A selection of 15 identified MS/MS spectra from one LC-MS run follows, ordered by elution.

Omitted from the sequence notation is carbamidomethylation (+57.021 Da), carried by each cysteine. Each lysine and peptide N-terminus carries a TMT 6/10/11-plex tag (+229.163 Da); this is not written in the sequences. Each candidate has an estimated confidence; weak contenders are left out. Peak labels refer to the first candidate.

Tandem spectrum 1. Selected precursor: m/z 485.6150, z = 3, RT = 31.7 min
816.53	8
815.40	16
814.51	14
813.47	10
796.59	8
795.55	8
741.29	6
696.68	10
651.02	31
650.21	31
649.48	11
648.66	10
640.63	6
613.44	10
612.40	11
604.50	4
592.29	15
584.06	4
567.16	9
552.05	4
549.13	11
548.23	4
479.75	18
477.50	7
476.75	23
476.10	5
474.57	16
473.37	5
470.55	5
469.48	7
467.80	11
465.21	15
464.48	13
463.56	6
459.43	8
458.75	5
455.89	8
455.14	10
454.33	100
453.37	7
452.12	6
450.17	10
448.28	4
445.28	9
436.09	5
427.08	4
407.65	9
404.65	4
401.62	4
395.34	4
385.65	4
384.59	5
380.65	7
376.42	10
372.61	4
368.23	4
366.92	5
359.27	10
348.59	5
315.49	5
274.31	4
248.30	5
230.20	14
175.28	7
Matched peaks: 359.27: b1 +E; 567.16: b3 +AH; 592.29: b6(2+) +QMK; 612.40: y3-NH3; 479.75: parent-H2O(3+)
Shortlist:
* EAHQMKPR	fairly confident
Mass error: +0.2 ppm; Bonds covered: 3 of 7; Source protein: RNA helicase (PAPYR_8073, A0ABQ8UBL3); Location: 135-142; Measured neutral mass: 1453.823 Da

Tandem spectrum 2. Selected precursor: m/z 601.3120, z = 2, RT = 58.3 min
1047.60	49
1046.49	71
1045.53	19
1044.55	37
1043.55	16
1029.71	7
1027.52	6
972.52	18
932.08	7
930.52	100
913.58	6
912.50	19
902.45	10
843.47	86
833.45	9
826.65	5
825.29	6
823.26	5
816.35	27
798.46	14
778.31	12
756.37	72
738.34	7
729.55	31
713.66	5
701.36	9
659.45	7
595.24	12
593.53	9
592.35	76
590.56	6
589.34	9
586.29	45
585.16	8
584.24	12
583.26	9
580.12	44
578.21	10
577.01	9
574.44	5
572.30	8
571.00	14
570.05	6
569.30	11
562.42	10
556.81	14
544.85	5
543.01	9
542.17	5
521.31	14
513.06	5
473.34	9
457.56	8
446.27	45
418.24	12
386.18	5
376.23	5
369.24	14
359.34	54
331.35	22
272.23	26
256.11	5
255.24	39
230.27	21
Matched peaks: 272.23: y2 +PR; 386.18: y3 +N; 473.34: y4 +S; 659.45: y5 +W; 756.37: y6 +P; 843.47: y7 +S; 359.34: b1 +E; 446.27: b2 +S; 729.55: b4 +PW; 816.35: b5 +S; 930.52: b6 +N; 1027.52: b7 +P; 255.24: y2-NH3; 369.24: y3-NH3; 738.34: y6-H2O; 798.46: b5-H2O; 912.50: b6-H2O; 331.35: a1; 418.24: a2; 592.35: parent-H2O(2+)
Shortlist:
* ESPWSNPR	confident
Mass error: +0.4 ppm; Bonds covered: 7 of 7; Source protein: Microfibrillar-associated protein 1 (PAPYR_4152, A0ABQ8UKL8); Location: 417-424; Measured neutral mass: 1200.609 Da

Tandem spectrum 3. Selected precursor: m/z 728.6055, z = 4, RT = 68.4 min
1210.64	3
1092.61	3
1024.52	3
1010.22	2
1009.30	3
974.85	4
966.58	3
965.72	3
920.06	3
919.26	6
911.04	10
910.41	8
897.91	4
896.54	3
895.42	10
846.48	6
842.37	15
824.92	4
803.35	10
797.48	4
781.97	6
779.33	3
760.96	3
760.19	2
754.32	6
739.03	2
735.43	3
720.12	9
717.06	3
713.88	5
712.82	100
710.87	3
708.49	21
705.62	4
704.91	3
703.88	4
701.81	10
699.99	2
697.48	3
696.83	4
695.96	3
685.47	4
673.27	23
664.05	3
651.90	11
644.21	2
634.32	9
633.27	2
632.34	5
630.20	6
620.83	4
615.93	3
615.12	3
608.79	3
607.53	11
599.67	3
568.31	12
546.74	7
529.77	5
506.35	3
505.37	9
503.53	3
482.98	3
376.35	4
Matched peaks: 376.35: y1 +K; 505.37: y2 +E; 634.32: y3 +E; 735.43: y4 +T; 895.42: y5 +C; 1024.52: y6 +E; 1210.64: y7 +W; 910.41: y10(2+) +HKD; 607.53: y10(3+); 632.34: b3 +CLE; 779.33: b4 +M[Oxidation]; 1092.61: b7 +NAQ; 568.31: b10(3+) +HKD; 673.27: b12(3+) +WE; 803.35: b15(3+) +CTE; 842.37: y9(2+) or b10-H2O(2+); 506.35: y2 13C; 633.27: b3 13C; 896.54: y5 13C
Shortlist:
* CLEM[Oxidation]NAQHKDWECTEEK	confident
Mass error: +0.3 ppm; Bonds covered: 10 of 16; Source protein: ornithine carbamoyltransferase (PAPYR_676, M4QW99); Location: 314-330; Measured neutral mass: 2910.393 Da

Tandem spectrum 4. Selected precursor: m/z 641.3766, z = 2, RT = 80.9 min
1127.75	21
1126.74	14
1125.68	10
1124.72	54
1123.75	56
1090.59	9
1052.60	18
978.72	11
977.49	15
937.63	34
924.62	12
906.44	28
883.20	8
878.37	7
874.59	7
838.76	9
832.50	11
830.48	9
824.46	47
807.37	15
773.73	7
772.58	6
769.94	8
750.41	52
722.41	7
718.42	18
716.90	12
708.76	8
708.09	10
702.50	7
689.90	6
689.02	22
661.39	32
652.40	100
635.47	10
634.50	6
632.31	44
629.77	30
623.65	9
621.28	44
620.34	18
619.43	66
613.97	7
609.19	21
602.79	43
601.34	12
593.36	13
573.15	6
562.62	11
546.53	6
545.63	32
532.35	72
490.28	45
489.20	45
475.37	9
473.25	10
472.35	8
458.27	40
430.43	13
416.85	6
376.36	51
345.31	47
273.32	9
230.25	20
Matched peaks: 376.36: y1 +K; 475.37: y2 +V; 532.35: y3 +G; 661.39: y4 +E; 824.46: y5 +Y; 937.63: y6 +L; 345.31: b1 +D; 458.27: b2 +L; 621.28: b3 +Y; 750.41: b4 +E; 807.37: b5 +G; 906.44: b6 +V; 593.36: a3; 722.41: a4; 632.31: parent-H2O(2+)
Shortlist:
* DLYEGVK	confident
Mass error: +0.4 ppm; Bonds covered: 6 of 6; Source protein: Cation channel family protein (PAPYR_841, A0ABQ8UZM6); Location: 1072-1078; Measured neutral mass: 1280.739 Da

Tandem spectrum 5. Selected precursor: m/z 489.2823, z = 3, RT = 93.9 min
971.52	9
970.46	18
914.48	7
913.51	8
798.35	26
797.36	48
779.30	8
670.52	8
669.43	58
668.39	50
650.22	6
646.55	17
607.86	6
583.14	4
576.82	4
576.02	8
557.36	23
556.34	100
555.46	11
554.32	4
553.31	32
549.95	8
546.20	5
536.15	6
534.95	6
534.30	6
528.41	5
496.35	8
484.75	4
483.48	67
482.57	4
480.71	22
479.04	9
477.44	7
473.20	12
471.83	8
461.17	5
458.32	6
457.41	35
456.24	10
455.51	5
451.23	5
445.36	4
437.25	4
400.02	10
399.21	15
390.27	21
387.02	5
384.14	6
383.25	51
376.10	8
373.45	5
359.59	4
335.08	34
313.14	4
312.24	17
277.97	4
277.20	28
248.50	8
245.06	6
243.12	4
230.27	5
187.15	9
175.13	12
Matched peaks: 175.13: y1 +R; 312.24: y2 +H; 383.25: y3 +A; 553.31: y5 +GL; 277.20: y5(2+); 668.39: y6 +D; 335.08: y6(2+); 797.36: y7 +E; 399.21: y7(2+); 456.24: y8(2+) +L; 556.34: b3 +LNV; 669.43: b4 +L; 913.51: b6 +ED; 457.41: b6(2+); 970.46: b7 +G; 646.55: b10(2+) +LAH; 390.27: y7-H2O(2+); 528.41: a3; 483.48: parent-H2O(3+); 384.14: y3 13C; 554.32: y5 13C; 557.36: b3 13C; 670.52: b4 13C; 798.35: y7 13C; 971.52: b7 13C
Shortlist:
* LNVLEDGLAHR	confident
Mass error: -0.1 ppm; Bonds covered: 8 of 10; Source protein: F-box domain-containing protein (PAPYR_2177, A0ABQ8UQY8); Location: 2683-2693; Measured neutral mass: 1464.825 Da

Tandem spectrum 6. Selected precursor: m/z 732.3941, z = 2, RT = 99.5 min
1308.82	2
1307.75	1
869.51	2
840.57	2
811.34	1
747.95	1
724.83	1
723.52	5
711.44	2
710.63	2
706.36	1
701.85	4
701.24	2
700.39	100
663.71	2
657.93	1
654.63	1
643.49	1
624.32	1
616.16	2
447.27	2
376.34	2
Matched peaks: 376.34: y1 +K
Shortlist:
* GFCFVTM[Oxidation]K	fairly confident
Mass error: +1.2 ppm; Bonds covered: 1 of 7; Source protein: RRM domain-containing protein (PAPYR_6800, A0ABQ8UEJ0); Location: 478-485; Measured neutral mass: 1462.774 Da

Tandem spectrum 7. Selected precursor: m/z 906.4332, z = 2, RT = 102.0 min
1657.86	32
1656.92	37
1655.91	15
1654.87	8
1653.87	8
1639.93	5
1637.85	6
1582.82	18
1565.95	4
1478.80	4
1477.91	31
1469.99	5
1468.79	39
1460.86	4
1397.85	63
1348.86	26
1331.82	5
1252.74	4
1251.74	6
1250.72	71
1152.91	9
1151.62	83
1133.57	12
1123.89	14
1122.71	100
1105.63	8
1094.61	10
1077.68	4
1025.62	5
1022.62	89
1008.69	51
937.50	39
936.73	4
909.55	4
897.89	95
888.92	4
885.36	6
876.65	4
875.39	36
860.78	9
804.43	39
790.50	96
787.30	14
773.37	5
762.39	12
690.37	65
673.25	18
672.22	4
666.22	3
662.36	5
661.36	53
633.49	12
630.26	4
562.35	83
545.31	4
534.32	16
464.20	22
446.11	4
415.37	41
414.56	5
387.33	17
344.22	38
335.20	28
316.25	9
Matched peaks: 335.20: y2 +CR; 464.20: y3 +E; 690.37: y5 +PE; 804.43: y6 +N; 875.39: y7 +A; 1022.62: y8 +F; 1151.62: y9 +E; 1250.72: y10 +V; 1397.85: y11 +F; 1468.79: y12 +A; 344.22: b1 +N; 415.37: b2 +A; 562.35: b3 +F; 661.36: b4 +V; 790.50: b5 +E; 937.50: b6 +F; 1008.69: b7 +A; 1122.71: b8 +N; 1348.86: b10 +PE; 1477.91: b11 +E; 1637.85: b12 +C; 673.25: y5-NH3; 787.30: y6-NH3; 1133.57: y9-H2O; 545.31: b3-NH3; 773.37: b5-NH3; 1105.63: b8-NH3; 1331.82: b10-NH3; 1460.86: b11-NH3; 316.25: a1; 387.33: a2; 534.32: a3; 633.49: a4; 762.39: a5; 909.55: a6; 1094.61: a8; 897.89: parent-H2O(2+); 662.36: b4 13C; 1123.89: b8 13C; 1251.74: y10 13C; 1469.99: y12 13C; 1478.80: b11 13C
Shortlist:
* NAFVEFANPEECR	confident
Mass error: +0.4 ppm; Bonds covered: 11 of 12; Source protein: Ribosome production factor 1 (PAPYR_6219, A0ABQ8UI52); Location: 1067-1079; Measured neutral mass: 1810.852 Da

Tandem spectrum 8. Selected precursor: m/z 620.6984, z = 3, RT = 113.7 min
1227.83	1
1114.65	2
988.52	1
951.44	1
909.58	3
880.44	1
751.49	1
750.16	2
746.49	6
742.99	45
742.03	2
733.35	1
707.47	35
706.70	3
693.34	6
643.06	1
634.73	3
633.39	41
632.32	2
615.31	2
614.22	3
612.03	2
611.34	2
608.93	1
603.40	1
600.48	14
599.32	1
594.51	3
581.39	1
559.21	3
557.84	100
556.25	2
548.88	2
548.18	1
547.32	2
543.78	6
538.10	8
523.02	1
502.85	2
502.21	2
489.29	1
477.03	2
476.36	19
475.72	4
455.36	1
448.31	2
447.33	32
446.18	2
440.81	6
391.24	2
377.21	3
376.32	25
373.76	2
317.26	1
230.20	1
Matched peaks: 376.32: y1 +K; 447.33: y2 +A; 633.39: y3 +W; 746.49: y4 +L; 909.58: y5 +Y; 440.81: b6(2+); 476.36: b7(2+) +A; 1114.65: b8 +Y; 557.84: b8(2+); 707.47: b10(2+) +LW; 742.99: b11(2+) +A; 377.21: y1 13C; 448.31: y2 13C
Shortlist:
* THLAEVAYLWAK	confident
Mass error: +1.2 ppm; Bonds covered: 6 of 11; Source protein: ATP-dependent RNA helicase DOB1 (PAPYR_3393, A0ABQ8UMG4); Location: 1097-1108; Measured neutral mass: 1859.073 Da

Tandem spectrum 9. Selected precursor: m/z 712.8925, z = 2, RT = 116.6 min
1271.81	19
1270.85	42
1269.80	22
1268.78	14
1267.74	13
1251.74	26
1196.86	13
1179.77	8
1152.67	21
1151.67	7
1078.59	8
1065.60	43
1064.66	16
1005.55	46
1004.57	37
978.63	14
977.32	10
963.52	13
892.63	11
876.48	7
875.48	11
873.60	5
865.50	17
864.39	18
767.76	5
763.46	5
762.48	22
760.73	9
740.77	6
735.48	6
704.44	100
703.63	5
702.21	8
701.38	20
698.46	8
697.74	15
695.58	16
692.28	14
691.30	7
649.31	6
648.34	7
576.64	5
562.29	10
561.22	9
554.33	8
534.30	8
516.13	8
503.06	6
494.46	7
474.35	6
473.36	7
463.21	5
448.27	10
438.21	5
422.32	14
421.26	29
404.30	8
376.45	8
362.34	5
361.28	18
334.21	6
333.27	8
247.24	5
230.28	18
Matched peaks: 421.26: y3 +FVR; 864.39: y7; 1064.66: y9 +SL; 361.28: b1 +M; 448.27: b2 +S; 648.34: b4 +LS; 762.48: b5 +N; 875.48: b6 +L; 1004.57: b7 +E; 1151.67: b8 +F; 404.30: y3-NH3; 333.27: a1; 362.34: b1 13C; 763.46: b5 13C; 876.48: b6 13C
Shortlist:
* MSLSNLEFVR	confident
Mass error: +0.6 ppm; Bonds covered: 8 of 9; Source protein: Zinc-binding protein (PAPYR_12301, A0ABQ8U238); Location: 1-10; Measured neutral mass: 1423.770 Da

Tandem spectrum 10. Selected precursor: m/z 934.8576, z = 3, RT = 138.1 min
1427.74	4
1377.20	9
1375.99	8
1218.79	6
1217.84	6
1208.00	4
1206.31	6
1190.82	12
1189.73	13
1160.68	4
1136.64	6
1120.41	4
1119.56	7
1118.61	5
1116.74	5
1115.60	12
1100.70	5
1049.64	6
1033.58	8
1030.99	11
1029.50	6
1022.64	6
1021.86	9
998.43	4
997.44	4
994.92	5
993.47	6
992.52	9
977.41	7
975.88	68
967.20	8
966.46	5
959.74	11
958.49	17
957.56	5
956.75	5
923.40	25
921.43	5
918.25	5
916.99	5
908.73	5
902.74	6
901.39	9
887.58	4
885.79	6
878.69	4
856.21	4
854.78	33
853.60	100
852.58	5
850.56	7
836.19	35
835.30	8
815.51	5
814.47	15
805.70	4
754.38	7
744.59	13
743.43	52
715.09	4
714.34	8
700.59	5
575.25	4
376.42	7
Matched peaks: 575.25: y5; 743.43: y7 +PA; 814.47: y8 +A; 901.39: y9 +S; 958.49: y10 +G; 1029.50: y11 +A; 1100.70: y12 +A; 1427.74: y15 +PTE; 714.34: y15(2+); 975.88: y21(2+); 754.38: b5; 853.60: b6 +V; 1217.84: b10; 1375.99: b12 +GT; 887.58: b16(2+); 923.40: b17(2+) +A; 1030.99: b20(2+) +GSA; 1021.86: b20-H2O(2+); 1189.73: a10; 744.59: y7 13C; 815.51: y8 13C; 854.78: b6 13C
Shortlist:
* IQLGLVPPGIGTPTEAAGSAPAGETLR	fairly confident
Mass error: +0.7 ppm; Bonds covered: 11 of 26; Source protein: Vacuolar protein sorting-associated protein 13 (PAPYR_3397, A0ABQ8UMH0); Location: 1186-1212; Measured neutral mass: 2801.551 Da

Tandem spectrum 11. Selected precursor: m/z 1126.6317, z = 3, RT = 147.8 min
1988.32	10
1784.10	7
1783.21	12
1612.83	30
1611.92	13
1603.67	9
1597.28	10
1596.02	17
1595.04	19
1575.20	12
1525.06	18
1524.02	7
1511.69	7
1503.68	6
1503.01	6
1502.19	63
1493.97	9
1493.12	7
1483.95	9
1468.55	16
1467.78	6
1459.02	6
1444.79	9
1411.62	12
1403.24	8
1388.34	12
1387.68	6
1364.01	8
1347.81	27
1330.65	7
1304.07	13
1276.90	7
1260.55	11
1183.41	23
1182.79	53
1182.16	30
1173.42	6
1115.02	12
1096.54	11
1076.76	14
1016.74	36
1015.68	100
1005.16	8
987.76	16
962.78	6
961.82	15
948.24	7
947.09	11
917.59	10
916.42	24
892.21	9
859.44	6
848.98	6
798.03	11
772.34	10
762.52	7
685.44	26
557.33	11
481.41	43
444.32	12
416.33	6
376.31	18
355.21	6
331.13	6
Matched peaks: 376.31: y1 +K; 961.82: y4 +KLD; 481.41: y4(2+); 1076.76: y5 +D; 1276.90: y7 +SI; 1364.01: y8 +S; 1524.02: y9 +C; 762.52: y9(2+); 1595.04: y10 +A; 798.03: y10(2+); 1783.21: y12 +ST; 892.21: y12(2+); 1005.16: y14(2+) +LL; 1182.16: y17(2+) +PQE; 1260.55: y19(2+) +GV; 1304.07: y20(2+) +S; 1411.62: y22(2+) +QS; 1467.78: y23(2+) +L; 331.13: b1 +T; 444.32: b2 +I; 557.33: b3 +L; 685.44: b4 +Q; 772.34: b5 +S; 859.44: b6 +S; 916.42: b7 +G; 1015.68: b8 +V; 1387.68: b22(2+); 1444.79: b23(2+) +L; 1502.19: b24(2+) +D; 1173.42: y17-H2O(2+); 1459.02: y23-H2O(2+); 1493.12: b24-H2O(2+); 416.33: a2; 987.76: a8; 917.59: b7 13C; 962.78: y4 13C; 1016.74: b8 13C
Shortlist:
* TILQSSGVPQELLSTACSSIDKLDK	confident
Mass error: +0.0 ppm; Bonds covered: 19 of 24; Source protein: Histidine ammonia-lyase (PAPYR_117, A0ABQ8UWS1); Location: 754-778; Measured neutral mass: 3376.873 Da

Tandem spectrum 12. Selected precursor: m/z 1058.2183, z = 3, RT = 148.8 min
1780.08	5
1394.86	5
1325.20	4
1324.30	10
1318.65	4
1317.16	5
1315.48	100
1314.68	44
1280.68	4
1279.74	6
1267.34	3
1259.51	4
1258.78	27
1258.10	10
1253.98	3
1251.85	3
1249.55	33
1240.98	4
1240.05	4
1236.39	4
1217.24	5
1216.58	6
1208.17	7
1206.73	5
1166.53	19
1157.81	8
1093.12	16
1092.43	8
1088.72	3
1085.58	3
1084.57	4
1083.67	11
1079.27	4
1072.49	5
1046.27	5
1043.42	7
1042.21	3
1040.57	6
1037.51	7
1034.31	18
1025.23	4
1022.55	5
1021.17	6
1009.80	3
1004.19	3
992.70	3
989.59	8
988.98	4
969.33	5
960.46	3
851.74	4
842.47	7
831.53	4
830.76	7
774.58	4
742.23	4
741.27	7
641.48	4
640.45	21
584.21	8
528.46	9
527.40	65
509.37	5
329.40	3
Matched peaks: 329.40: y3 +PGR; 527.40: y5 +PT; 640.45: y6 +I; 842.47: y8 +TT; 989.59: y9 +F; 1088.72: y10 +V; 584.21: b4; 1083.67: b9; 1279.74: b11 +PV; 1780.08: b16; 1166.53: b21(2+); 1216.58: b22(2+) +T; 1267.34: b23(2+) +T; 509.37: y5-H2O; 774.58: b14-H2O(2+); 1034.31: b19-H2O(2+); 1258.10: b23-H2O(2+); 1314.68: b24-H2O(2+); 528.46: y5 13C; 641.48: y6 13C; 1084.57: b9 13C; 1280.68: b11 13C
Shortlist:
* GEPAPEGDTPVGQTLTGTFVFTTIPTPGR	fairly confident
Mass error: +1.3 ppm; Bonds covered: 11 of 28; Source protein: Central apparatus associated protein C1a-18 (PAPYR_10626, A0ABQ8UB71); Location: 31-59; Measured neutral mass: 3171.633 Da

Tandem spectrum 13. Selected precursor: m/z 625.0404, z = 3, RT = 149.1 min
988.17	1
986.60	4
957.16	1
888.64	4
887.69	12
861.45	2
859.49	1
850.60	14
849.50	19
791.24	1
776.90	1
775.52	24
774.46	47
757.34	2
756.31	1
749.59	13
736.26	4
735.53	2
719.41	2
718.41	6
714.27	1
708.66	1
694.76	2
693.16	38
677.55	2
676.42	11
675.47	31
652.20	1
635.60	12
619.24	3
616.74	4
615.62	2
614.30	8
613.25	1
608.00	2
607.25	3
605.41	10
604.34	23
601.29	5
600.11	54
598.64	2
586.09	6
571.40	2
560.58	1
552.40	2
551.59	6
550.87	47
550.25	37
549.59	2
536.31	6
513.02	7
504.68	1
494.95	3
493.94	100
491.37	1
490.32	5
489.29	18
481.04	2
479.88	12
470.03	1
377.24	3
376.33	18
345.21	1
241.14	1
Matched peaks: 376.33: y1 +K; 489.29: y2 +L; 604.34: y3 +D; 675.47: y4 +A; 774.46: y5 +V; 887.69: y6 +I; 513.02: y7(2+) +H; 718.41: b4; 849.50: b5 +M; 986.60: b6 +H; 493.94: b6(2+); 550.25: b7(2+) +I; 600.11: b8(2+) +V; 635.60: b9(2+) +A; 693.16: b10(2+) +D; 749.59: b11(2+) +L; 377.24: y1 13C; 490.32: y2 13C; 605.41: y3 13C; 676.42: y4 13C; 719.41: b4 13C; 775.52: y5 13C; 888.64: y6 13C
Shortlist:
* DLLFMHIVADLK	confident
Mass error: +2.4 ppm; Bonds covered: 8 of 11; Source protein: Protein SDA1 (PAPYR_3715, A0ABQ8UTD5); Location: 127-138; Measured neutral mass: 1872.099 Da

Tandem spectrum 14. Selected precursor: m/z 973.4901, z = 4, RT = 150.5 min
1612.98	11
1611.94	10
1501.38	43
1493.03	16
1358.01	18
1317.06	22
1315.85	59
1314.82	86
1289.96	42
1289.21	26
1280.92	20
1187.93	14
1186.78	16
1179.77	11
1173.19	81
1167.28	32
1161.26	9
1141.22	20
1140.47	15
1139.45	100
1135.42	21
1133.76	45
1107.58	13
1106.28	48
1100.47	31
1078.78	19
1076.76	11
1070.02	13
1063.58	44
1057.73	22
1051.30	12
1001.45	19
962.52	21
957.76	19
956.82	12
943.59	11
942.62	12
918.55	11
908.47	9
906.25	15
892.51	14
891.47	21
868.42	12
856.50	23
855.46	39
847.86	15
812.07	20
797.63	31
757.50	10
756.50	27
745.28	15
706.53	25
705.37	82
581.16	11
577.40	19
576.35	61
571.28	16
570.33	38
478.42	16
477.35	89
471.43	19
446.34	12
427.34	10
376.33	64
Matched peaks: 376.33: y1 +K; 477.35: y2 +T; 576.35: y3 +V; 705.37: y4 +E; 891.47: y5 +W; 446.34: y5(2+); 962.52: y6 +A; 812.07: y12(2+); 868.42: y13(2+) +L; 1289.21: y21(2+); 471.43: b3 +GAL; 570.33: b4 +V; 756.50: b5 +W; 855.46: b6 +V; 942.62: b7 +S; 1057.73: b8 +D; 1186.78: b9 +E; 1314.82: b10 +Q; 1611.94: b13 +PSI; 1078.78: b18(2+); 1135.42: b19(2+) +L; 478.42: y2 13C; 571.28: b4 13C; 577.40: y3 13C; 706.53: y4 13C; 757.50: b5 13C; 856.50: b6 13C; 892.51: y5 13C; 1187.93: b9 13C; 1315.85: b10 13C; 1612.98: b13 13C
Shortlist:
* GALVWVSDEQPSIEATQDLNDNTTDAWEVTK	confident
Mass error: +1.3 ppm; Bonds covered: 17 of 30; Source protein: protein disulfide-isomerase (PAPYR_3746, A0ABQ8ULF6); Location: 73-103; Measured neutral mass: 3889.931 Da

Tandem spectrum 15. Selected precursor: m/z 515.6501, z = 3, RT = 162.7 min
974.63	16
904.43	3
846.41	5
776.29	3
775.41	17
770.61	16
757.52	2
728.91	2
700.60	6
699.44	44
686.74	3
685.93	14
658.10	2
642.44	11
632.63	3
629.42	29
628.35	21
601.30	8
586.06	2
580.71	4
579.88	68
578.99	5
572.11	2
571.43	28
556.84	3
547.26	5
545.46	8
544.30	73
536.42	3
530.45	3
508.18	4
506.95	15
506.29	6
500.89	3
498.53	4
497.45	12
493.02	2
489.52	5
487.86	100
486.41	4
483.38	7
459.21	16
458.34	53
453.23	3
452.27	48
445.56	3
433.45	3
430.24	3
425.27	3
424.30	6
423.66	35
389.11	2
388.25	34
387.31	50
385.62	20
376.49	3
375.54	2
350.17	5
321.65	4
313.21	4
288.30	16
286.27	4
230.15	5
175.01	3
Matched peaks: 288.30: y2 +LR; 387.31: y3 +V; 458.34: y4 +A; 571.43: y5 +L; 286.27: y5(2+); 642.44: y6 +A; 321.65: y6(2+); 699.44: y7 +G; 350.17: y7(2+); 770.61: y8 +A; 385.62: y8(2+); 628.35: b4; 775.41: b5 +F; 423.66: b6(2+) +A; 452.27: b7(2+) +G; 974.63: b8 +A; 487.86: b8(2+); 544.30: b9(2+) +L; 579.88: b10(2+) +A; 629.42: b11(2+) +V; 685.93: b12(2+) +L; 757.52: b5-H2O; 459.21: y4 13C; 700.60: y7 13C; 776.29: b5 13C
Shortlist:
* VGELFAGALAVLR	confident
Mass error: -0.3 ppm; Bonds covered: 9 of 12; Source protein: Transmembrane protein (PAPYR_2724, A0ABQ8UNX6); Location: 319-331; Measured neutral mass: 1543.928 Da

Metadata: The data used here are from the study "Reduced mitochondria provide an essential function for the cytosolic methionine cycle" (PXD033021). The sample was sourced from Paratrimastix pyriformis. Experimental condition: material: cells; tmt channels: differential centrifugation subcellular fractions (LOPIT). The peptides result from digestion with trypsin. Acquired on Orbitrap Fusion with CID. The fragment scans are low resolution (about ±0.5 m/z).